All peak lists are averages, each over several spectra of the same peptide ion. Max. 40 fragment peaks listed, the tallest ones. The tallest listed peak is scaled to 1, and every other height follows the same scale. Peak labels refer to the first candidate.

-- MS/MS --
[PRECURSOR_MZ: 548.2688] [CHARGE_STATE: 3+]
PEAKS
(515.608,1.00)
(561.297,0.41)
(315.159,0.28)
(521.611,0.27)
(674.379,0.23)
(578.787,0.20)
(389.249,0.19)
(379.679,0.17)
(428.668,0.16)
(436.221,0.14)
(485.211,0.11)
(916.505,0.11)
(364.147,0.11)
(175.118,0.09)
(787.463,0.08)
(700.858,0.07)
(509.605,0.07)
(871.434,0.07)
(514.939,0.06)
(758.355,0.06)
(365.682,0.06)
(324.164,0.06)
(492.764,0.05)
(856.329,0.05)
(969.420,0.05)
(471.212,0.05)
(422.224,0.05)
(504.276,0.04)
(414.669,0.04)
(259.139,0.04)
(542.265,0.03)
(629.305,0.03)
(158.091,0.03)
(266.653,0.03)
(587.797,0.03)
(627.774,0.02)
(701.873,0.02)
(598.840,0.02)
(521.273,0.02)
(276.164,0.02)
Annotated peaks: 175.118 -> y1, 276.164 -> y2, 389.249 -> y3, 504.276 -> y4, 561.297 -> y5, 674.379 -> y6, 787.463 -> y7, 916.505 -> y8, 364.147 -> b5++, 856.329 -> b6, 428.668 -> b6++, 969.420 -> b7, 485.211 -> b7++, 627.774 -> b10++, 158.091 -> y1-NH3, 259.139 -> y2-NH3, 629.305 -> b5-H3PO4, 315.159 -> b5-H3PO4++, 758.355 -> b6-H3PO4, 379.679 -> b6-H3PO4++, 871.434 -> b7-H3PO4, 436.221 -> b7-H3PO4++, 492.764 -> b8-H3PO4++, 521.273 -> b9-H3PO4++, 578.787 -> b10-H3PO4++, 515.608 -> parent-H3PO4+++, 542.265 -> parent-H2O+++
Peptide call: [iTRAQ4plex]-GSRS[Phospho]DELLGDLTR
Estimated probability: 50%
Close rivals: [iTRAQ4plex]-GS[Phospho]RSDELLGDLTR (confidence 50%)
Taxon: Mus musculus

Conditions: The sample was prepared from Mus musculus. Fragmentation = HCD.